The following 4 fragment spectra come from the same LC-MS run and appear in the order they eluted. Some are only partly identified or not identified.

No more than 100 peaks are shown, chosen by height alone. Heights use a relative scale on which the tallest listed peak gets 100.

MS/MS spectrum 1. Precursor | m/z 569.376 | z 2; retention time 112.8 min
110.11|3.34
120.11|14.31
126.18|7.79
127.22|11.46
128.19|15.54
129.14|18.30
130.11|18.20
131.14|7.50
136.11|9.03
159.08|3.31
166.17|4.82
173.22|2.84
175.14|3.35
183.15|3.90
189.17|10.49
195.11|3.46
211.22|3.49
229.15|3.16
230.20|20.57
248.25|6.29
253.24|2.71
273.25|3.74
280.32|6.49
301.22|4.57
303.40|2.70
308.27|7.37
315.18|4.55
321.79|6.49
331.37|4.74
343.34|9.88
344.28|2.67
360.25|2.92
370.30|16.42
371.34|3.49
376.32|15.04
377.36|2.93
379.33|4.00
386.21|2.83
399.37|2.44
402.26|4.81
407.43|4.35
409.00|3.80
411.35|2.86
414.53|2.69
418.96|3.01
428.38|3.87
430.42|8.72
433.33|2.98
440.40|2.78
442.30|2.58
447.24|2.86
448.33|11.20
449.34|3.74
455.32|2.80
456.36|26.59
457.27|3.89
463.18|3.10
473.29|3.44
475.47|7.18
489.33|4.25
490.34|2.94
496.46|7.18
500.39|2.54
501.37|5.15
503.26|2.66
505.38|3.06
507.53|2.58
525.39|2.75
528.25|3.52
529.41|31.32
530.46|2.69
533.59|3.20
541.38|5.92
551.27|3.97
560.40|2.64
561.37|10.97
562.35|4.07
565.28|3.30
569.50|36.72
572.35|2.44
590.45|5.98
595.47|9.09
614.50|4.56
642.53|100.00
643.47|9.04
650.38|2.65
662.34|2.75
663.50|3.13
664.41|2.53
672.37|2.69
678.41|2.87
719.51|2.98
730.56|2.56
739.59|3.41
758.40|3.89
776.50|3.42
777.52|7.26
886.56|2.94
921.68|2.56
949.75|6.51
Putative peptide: (tmt)-TVVLPPIVA
Match confidence: 0.98
Lower-ranked matches: n/a
Peak assignments: 189.17 (y2), 303.40 (a1), 331.37 (b1), 399.37 (y4), 430.42 (b2), 496.46 (y5), 501.37 (a3), 529.41 (b3), 530.46 (b3 isotope), 642.53 (b4), 643.47 (b4 isotope), 739.59 (b5), 949.75 (b7)

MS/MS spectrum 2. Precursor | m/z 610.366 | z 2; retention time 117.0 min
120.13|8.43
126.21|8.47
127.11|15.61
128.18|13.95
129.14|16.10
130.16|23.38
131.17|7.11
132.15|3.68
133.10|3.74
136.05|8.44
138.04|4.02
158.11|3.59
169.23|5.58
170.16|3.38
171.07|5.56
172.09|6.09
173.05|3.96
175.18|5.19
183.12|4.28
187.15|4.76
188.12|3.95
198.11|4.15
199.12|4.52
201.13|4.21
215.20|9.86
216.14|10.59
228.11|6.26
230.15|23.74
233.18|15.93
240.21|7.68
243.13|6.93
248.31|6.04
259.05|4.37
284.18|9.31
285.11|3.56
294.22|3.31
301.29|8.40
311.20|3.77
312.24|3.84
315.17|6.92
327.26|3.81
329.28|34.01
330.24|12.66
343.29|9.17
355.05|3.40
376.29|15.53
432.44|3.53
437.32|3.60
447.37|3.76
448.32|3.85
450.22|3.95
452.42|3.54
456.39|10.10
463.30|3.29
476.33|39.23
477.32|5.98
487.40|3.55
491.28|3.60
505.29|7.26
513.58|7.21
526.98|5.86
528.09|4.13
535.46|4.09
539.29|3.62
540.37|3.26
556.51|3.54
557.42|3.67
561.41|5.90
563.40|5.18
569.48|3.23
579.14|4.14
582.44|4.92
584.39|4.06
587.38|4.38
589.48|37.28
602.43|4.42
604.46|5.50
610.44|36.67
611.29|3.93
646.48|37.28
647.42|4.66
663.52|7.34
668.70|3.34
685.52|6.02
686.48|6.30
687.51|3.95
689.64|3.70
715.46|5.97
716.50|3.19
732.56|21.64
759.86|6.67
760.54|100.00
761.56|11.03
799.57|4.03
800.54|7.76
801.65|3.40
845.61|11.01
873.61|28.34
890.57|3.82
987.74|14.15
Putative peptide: (tmt)-VFIGNLNTL
Match confidence: 0.99
Lower-ranked matches: n/a
Peak assignments: 120.13 (F immonium), 132.15 (y1), 215.20 (y2-H2O), 216.14 (y2-NH3), 233.18 (y2), 301.29 (a1), 329.28 (b1), 448.32 (a2), 476.33 (b2), 477.32 (b2 isotope), 561.41 (a3), 589.48 (b3), 646.48 (b4), 647.42 (b4 isotope), 732.56 (a5), 760.54 (b5), 761.56 (b5 isotope), 845.61 (a6), 873.61 (b6), 987.74 (b7)

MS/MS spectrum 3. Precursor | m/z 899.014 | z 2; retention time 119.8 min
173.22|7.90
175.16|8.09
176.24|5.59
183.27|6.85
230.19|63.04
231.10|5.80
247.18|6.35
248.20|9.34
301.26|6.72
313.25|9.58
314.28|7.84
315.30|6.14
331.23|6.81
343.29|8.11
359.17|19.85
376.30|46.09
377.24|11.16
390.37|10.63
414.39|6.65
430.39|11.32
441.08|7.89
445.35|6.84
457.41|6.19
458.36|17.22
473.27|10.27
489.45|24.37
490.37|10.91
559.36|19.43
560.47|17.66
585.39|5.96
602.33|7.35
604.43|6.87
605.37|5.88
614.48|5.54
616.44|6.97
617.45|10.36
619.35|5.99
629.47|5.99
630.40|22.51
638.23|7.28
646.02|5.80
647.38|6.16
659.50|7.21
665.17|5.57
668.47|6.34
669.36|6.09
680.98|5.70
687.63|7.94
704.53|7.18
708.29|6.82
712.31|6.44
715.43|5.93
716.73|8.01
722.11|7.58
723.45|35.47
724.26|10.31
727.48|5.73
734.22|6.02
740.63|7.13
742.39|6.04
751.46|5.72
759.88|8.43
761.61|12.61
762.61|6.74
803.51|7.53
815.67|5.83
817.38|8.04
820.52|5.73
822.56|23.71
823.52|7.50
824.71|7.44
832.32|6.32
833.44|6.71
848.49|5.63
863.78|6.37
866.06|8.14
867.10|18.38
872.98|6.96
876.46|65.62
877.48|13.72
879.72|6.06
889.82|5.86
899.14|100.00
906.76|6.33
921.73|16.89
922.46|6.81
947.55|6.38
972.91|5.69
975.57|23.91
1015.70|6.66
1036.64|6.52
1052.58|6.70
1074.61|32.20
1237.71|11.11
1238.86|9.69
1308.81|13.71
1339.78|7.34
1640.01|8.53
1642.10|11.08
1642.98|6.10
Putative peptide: (tmt)-TVT(fo)AMDVVYALK(tmt)
Match confidence: 0.50
Lower-ranked matches: (tmt)-T(fo)VTAMDVVYALK(tmt) - 0.40
The site of the modification is ambiguous.
Peak assignments (first sequence): 331.23 (b1), 376.30 (y1), 377.24 (y1 isotope), 430.39 (b2), 489.45 (y2), 490.37 (y2 isotope), 559.36 (b3), 560.47 (y3), 630.40 (b4), 723.45 (y4), 724.26 (y4 isotope), 734.22 (y11++), 761.61 (b5), 762.61 (b5 isotope), 822.56 (y5), 823.52 (y5 isotope), 876.46 (b6), 877.48 (b6 isotope), 921.73 (y6), 975.57 (b7), 1036.64 (y7), 1074.61 (b8), 1237.71 (b9), 1308.81 (b10)

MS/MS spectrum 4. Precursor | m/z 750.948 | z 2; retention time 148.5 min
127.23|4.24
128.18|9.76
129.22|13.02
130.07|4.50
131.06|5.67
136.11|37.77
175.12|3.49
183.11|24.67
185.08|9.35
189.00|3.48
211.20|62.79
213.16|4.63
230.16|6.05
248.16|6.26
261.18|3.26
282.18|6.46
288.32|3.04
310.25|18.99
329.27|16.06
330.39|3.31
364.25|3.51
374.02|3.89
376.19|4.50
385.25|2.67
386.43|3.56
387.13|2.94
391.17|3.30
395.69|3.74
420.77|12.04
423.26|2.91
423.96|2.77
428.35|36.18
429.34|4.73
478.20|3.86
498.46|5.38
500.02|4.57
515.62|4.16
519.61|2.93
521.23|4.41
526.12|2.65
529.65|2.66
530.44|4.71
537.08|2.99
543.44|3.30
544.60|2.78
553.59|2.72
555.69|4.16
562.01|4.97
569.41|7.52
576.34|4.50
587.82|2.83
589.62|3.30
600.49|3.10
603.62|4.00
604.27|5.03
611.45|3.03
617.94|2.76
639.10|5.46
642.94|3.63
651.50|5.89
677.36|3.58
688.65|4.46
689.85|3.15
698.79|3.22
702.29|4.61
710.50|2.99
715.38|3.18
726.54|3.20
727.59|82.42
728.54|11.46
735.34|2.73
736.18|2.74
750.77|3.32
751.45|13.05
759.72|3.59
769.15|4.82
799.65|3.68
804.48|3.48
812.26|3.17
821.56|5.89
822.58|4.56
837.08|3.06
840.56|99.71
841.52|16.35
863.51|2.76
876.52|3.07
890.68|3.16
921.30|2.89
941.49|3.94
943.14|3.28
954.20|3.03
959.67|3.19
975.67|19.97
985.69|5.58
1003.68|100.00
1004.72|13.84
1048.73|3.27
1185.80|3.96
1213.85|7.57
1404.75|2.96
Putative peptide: (tmt)-VVPSDLYPLVLG
Match confidence: 0.98
Lower-ranked matches: n/a
Peak assignments: 136.11 (Y immonium), 288.32 (y3), 329.27 (b1), 428.35 (b2), 429.34 (b2 isotope), 498.46 (y5), 727.59 (b5), 728.54 (b5 isotope), 840.56 (b6), 841.52 (b6 isotope), 975.67 (a7), 985.69 (b7-H2O), 1003.68 (b7), 1004.72 (b7 isotope), 1185.80 (a9), 1213.85 (b9)

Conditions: The origin of the sample is Homo sapiens. Digestion: trypsin. Fragment spectra were generated by HCD and measured on Orbitrap Fusion. The fragment scans are low resolution (about ±0.5 m/z).